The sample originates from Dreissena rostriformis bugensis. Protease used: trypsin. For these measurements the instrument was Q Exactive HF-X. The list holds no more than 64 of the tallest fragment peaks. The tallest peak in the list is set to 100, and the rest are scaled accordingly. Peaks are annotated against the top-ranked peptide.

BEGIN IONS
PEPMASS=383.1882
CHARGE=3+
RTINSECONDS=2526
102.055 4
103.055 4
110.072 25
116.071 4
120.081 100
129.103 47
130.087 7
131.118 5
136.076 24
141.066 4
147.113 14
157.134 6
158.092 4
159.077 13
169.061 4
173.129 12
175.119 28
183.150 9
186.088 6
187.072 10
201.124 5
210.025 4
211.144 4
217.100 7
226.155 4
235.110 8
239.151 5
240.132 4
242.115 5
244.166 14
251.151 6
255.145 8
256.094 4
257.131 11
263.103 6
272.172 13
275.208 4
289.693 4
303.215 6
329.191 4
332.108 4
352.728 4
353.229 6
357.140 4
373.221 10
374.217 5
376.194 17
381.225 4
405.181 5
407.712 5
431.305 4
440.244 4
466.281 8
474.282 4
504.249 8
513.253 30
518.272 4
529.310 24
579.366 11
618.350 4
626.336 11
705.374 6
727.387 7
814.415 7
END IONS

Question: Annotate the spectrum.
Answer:
120.08 → immonium F
513.25 → y4
175.12 → y1
110.07 → immonium H
376.19 → y3
257.13 → y4++
626.34 → y5
235.11 → a2
727.39 → y6
814.42 → y7
263.10 → b2
407.71 → y7++
158.09 → y1-NH3

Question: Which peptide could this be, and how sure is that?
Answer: {"FDASTLHSNR": 0.99}

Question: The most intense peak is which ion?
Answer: Ion: immonium F. m/z: 120.081. Corresponds to the immonium ion of phenylalanine.